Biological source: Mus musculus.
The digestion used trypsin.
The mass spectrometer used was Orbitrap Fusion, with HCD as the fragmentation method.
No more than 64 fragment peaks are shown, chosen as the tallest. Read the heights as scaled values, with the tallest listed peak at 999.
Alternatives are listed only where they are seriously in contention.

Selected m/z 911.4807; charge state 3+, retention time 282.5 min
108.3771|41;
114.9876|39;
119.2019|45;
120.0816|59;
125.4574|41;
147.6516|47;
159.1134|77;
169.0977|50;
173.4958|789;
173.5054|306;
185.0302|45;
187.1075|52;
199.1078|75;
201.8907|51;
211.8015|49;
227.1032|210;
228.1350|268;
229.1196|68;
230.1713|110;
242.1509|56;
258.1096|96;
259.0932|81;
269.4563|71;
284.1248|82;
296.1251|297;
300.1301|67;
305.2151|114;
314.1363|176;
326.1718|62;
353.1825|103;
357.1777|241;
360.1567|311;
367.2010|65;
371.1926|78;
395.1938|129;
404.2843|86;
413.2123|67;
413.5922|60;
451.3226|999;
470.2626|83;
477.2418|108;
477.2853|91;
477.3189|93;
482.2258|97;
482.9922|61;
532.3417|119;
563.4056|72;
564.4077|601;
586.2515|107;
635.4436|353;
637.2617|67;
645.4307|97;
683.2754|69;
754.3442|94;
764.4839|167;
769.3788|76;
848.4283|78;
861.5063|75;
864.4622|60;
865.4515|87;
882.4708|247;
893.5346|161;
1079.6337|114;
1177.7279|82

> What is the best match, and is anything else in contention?
1. VQELQGNLPFDPESVSVEEALK(tmtpro)	high, 99%

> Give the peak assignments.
{"imm F": 120.0816, "b2": 228.1350, "int. PES-H2O": 296.1251, "int. QGN": 300.1301, "cleaved tag": 305.2151, "int. PES": 314.1363, "int. QEL-H2O": 353.1825, "b3": 357.1777, "int. PFD": 360.1567, "int. QEL": 371.1926, "y1": 451.3226, "b4": 470.2626, "y2": 564.4077, "int. PFDPE": 586.2515, "y3": 635.4436, "y4": 764.4839, "b7": 769.3788, "b8-H2O": 864.4622, "b8-NH3": 865.4515, "b8": 882.4708, "y5": 893.5346, "y7": 1079.6337}

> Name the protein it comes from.
Elongator complex protein 1 (Elp1, Q7TT37), residues 859 to 880.